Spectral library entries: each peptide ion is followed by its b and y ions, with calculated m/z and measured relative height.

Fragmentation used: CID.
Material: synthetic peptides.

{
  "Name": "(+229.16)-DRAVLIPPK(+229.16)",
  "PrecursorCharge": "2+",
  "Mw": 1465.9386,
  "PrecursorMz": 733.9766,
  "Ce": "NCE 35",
  "peak_list": [[345.197, 3.0, "b1"], [376.276, 44.0, "y1"], [449.290, 2.0, "b6(2+)"], [473.328, 12.0, "y2"], [497.816, 2.0, "b7(2+)"], [501.298, 8.0, "b2"], [546.342, 2.0, "b8(2+)"], [561.882, 72.0, "y8(2+)"], [570.381, 100.0, "y3"], [572.335, 3.0, "b3"], [671.404, 7.0, "b4"], [683.465, 12.0, "y4"], [784.488, 16.0, "b5"], [796.549, 1.0, "y5"], [895.618, 3.0, "y6"], [897.572, 90.0, "b6"], [966.655, 6.0, "y7"], [994.625, 4.0, "b7"], [1091.677, 2.0, "b8"], [1122.756, 4.0, "y8"]]
}

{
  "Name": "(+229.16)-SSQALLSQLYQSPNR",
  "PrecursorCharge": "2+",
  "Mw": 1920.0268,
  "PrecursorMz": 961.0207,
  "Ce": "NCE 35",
  "peak_list": [[289.162, 3.0, "y2"], [317.202, 9.0, "b1"], [386.215, 15.0, "y3"], [404.234, 11.0, "b2"], [439.230, 2.0, "y7(2+)"], [473.247, 25.0, "y4"], [503.259, 1.0, "y8(2+)"], [532.293, 36.0, "b3"], [546.775, 2.0, "y9(2+)"], [601.305, 15.0, "y5"], [603.330, 56.0, "b4"], [716.414, 81.0, "b5"], [759.407, 1.0, "y13(2+)"], [764.369, 38.0, "y6"], [802.923, 2.0, "y14(2+)"], [829.498, 73.0, "b6"], [877.453, 26.0, "y7"], [916.530, 28.0, "b7"], [1005.511, 26.0, "y8"], [1044.589, 25.0, "b8"], [1092.543, 100.0, "y9"], [1157.673, 37.0, "b9"], [1205.627, 68.0, "y10"], [1318.711, 42.0, "y11"], [1320.736, 29.0, "b10"], [1389.749, 39.0, "y12"], [1448.795, 33.0, "b11"], [1517.807, 18.0, "y13"], [1535.827, 19.0, "b12"], [1604.839, 25.0, "y14"], [1746.922, 11.0, "b14"]]
}

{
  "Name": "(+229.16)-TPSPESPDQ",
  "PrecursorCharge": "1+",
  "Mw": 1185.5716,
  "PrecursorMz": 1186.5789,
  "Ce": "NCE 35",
  "peak_list": [[331.218, 3.6, "b1"], [359.156, 14.3, "y3"], [428.271, 7.1, "b2"], [446.188, 25.0, "y4"], [515.303, 66.1, "b3"], [612.355, 1.8, "b4"], [672.284, 98.2, "y6"], [741.398, 96.4, "b5"], [759.316, 10.7, "y7"], [828.430, 75.0, "b6"], [856.368, 91.1, "y8"], [925.483, 5.4, "b7"], [1040.510, 100.0, "b8"]]
}

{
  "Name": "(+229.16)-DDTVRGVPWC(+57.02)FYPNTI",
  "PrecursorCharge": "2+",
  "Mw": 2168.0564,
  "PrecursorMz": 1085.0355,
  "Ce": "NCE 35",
  "peak_list": [[345.197, 5.0, "b1"], [444.245, 18.0, "y4"], [460.224, 16.0, "b2"], [561.272, 4.0, "b3"], [607.309, 10.0, "y5"], [628.335, 5.0, "b9(2+)"], [660.340, 3.0, "b4"], [708.351, 21.0, "b10(2+)"], [754.377, 19.0, "y6"], [755.369, 6.0, "y12(2+)"], [781.885, 45.0, "b11(2+)"], [816.441, 11.0, "b5"], [855.427, 1.0, "y14(2+)"], [863.416, 100.0, "b12(2+)"], [873.463, 8.0, "b6"], [911.943, 8.0, "b13(2+)"], [912.941, 7.0, "y15(2+)"], [914.408, 2.0, "y7"], [968.964, 48.0, "b14(2+)"], [972.531, 92.0, "b7"], [1019.488, 36.0, "b15(2+)"], [1069.584, 2.0, "b8"], [1197.540, 30.0, "y9"], [1255.663, 13.0, "b9"], [1296.608, 1.0, "y10"], [1353.630, 3.0, "y11"], [1415.694, 3.0, "b10"], [1509.731, 4.0, "y12"], [1562.762, 18.0, "b11"], [1608.799, 2.0, "y13"], [1709.847, 17.0, "y14"], [1725.826, 57.0, "b12"], [1824.874, 7.0, "y15"]]
}

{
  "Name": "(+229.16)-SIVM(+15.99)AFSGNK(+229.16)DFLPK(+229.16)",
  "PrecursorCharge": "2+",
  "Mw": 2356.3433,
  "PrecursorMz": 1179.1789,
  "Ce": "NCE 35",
  "peak_list": [[376.276, 10.0, "y1"], [430.286, 6.0, "b2"], [473.328, 100.0, "y2"], [529.355, 10.0, "b3"], [586.413, 11.0, "y3"], [676.390, 4.0, "b4"], [688.919, 3.0, "y8(2+)"], [732.435, 2.0, "y9(2+)"], [733.481, 55.0, "y4"], [747.427, 5.0, "b5"], [805.969, 1.0, "y10(2+)"], [812.942, 12.0, "b11(2+)"], [841.488, 4.0, "y11(2+)"], [848.508, 9.0, "y5"], [886.476, 4.0, "b12(2+)"], [894.496, 9.0, "b6"], [915.005, 3.0, "y12(2+)"], [943.018, 25.0, "b13(2+)"], [964.539, 3.0, "y13(2+)"], [981.528, 9.0, "b7"], [991.545, 5.0, "b14(2+)"], [1021.081, 3.0, "y14(2+)"], [1038.549, 3.0, "b8"], [1152.592, 6.0, "b9"]]
}

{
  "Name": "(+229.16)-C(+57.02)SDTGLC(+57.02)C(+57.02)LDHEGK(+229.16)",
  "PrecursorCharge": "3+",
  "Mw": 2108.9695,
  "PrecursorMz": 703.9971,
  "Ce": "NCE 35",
  "peak_list": [[350.203, 31.0, "y4(2+)"], [376.276, 28.0, "y1"], [390.201, 8.0, "b1"], [407.716, 7.0, "y5(2+)"], [433.297, 100.0, "y2"], [464.258, 6.0, "y6(2+)"], [477.233, 3.0, "b2"], [544.274, 27.0, "y7(2+)"], [562.340, 77.0, "y3"], [592.260, 47.0, "b3"], [624.289, 28.0, "y8(2+)"], [680.831, 10.0, "y9(2+)"], [693.307, 13.0, "b4"], [699.399, 2.0, "y4"], [709.342, 2.0, "y10(2+)"], [750.329, 37.0, "b5"], [759.866, 61.0, "y11(2+)"], [774.826, 45.0, "b11(2+)"], [814.426, 36.0, "y5"], [817.379, 6.0, "y12(2+)"], [839.347, 67.0, "b12(2+)"], [860.895, 12.0, "y13(2+)"], [863.413, 41.0, "b6"], [867.858, 14.0, "b13(2+)"], [927.510, 10.0, "y6"], [1023.444, 18.0, "b7"], [1087.540, 6.0, "y7"], [1183.474, 10.0, "b8"], [1247.571, 3.0, "y8"], [1296.558, 10.0, "b9"], [1411.585, 33.0, "b10"]]
}

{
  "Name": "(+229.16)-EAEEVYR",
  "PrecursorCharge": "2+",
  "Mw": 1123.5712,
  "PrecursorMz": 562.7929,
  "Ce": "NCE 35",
  "peak_list": [[175.119, 21.0, "y1"], [338.182, 5.0, "y2"], [359.213, 29.0, "b1"], [430.250, 25.0, "b2"], [437.251, 66.0, "y3"], [559.292, 2.0, "b3"], [566.293, 4.0, "y4"], [688.335, 100.0, "b4"], [695.336, 8.0, "y5"], [766.373, 37.0, "y6"], [787.404, 90.0, "b5"], [950.467, 42.0, "b6"]]
}

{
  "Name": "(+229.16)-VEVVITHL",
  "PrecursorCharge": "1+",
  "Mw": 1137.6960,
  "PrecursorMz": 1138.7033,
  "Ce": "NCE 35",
  "peak_list": [[329.239, 2.0, "b1"], [458.281, 23.0, "b2"], [557.350, 40.0, "b3"], [582.361, 2.0, "y5"], [656.418, 87.0, "b4"], [681.429, 4.0, "y6"], [769.502, 100.0, "b5"], [810.472, 7.0, "y7"], [870.550, 95.0, "b6"], [1007.609, 52.0, "b7"]]
}

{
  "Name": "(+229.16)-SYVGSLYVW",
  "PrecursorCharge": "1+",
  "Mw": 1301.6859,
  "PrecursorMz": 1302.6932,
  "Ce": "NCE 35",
  "peak_list": [[480.266, 5.0, "b2"], [579.334, 10.0, "b3"], [636.355, 6.0, "b4"], [723.387, 18.0, "b5"], [836.472, 33.0, "b6"], [999.535, 82.0, "b7"], [1098.603, 100.0, "b8"]]
}

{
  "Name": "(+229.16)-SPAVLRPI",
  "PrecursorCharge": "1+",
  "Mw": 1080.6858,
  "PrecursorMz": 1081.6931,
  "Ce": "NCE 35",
  "peak_list": [[317.202, 4.0, "b1"], [385.256, 2.0, "y3"], [485.292, 21.0, "b3"], [498.340, 5.0, "y4"], [584.361, 50.0, "b4"], [597.408, 4.0, "y5"], [668.445, 2.0, "y6"], [697.445, 50.0, "b5"], [765.498, 23.0, "y7"], [853.546, 100.0, "b6"], [950.598, 9.0, "b7"]]
}

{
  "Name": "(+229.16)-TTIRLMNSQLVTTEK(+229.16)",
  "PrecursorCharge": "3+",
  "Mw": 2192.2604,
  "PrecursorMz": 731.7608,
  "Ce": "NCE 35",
  "peak_list": [[331.218, 3.0, "b1"], [351.229, 3.0, "b4(2+)"], [376.276, 29.0, "y1"], [407.771, 1.0, "b5(2+)"], [432.266, 3.0, "b2"], [473.291, 5.0, "b6(2+)"], [505.318, 23.0, "y2"], [530.313, 7.0, "b7(2+)"], [545.350, 5.0, "b3"], [567.832, 2.0, "y8(2+)"], [573.829, 10.0, "b8(2+)"], [606.366, 33.0, "y3"], [624.854, 10.0, "y9(2+)"], [637.858, 100.0, "b9(2+)"], [690.374, 4.0, "y10(2+)"], [694.400, 48.0, "b10(2+)"], [701.451, 6.0, "b4"], [707.414, 83.0, "y4"], [743.934, 43.0, "b11(2+)"], [746.916, 2.0, "y11(2+)"], [794.458, 23.0, "b12(2+)"], [806.482, 39.0, "y5"], [814.535, 5.0, "b5"], [824.966, 3.0, "y12(2+)"], [844.982, 4.0, "b13(2+)"], [881.508, 4.0, "y13(2+)"], [909.503, 19.0, "b14(2+)"], [919.566, 16.0, "y6"], [932.032, 14.0, "y14(2+)"], [945.575, 3.0, "b6"], [1047.625, 4.0, "y7"], [1059.618, 3.0, "b7"], [1134.657, 3.0, "y8"], [1146.650, 3.0, "b8"], [1248.700, 1.0, "y9"], [1274.709, 6.0, "b9"], [1387.793, 3.0, "b10"], [1486.861, 4.0, "b11"], [1587.909, 1.0, "b12"]]
}

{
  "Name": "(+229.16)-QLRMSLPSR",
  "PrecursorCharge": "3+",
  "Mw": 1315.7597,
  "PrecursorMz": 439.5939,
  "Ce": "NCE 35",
  "peak_list": [[131.579, 3.0, "y2(2+)"], [175.119, 30.0, "y1"], [180.106, 3.0, "y3(2+)"], [236.648, 1.0, "y4(2+)"], [262.151, 3.0, "y2"], [314.211, 44.0, "b3(2+)"], [345.684, 1.0, "y6(2+)"], [358.229, 23.0, "b1"], [359.204, 60.0, "y3"], [379.731, 6.0, "b4(2+)"], [423.734, 42.0, "y7(2+)"], [471.313, 23.0, "b2"], [472.288, 24.0, "y4"], [480.276, 79.0, "y8(2+)"], [528.315, 16.0, "b7(2+)"], [559.320, 35.0, "y5"], [571.831, 100.0, "b8(2+)"], [627.414, 1.0, "b3"], [690.360, 31.0, "y6"], [845.486, 2.0, "b5"], [958.571, 3.0, "b6"], [959.545, 1.0, "y8"]]
}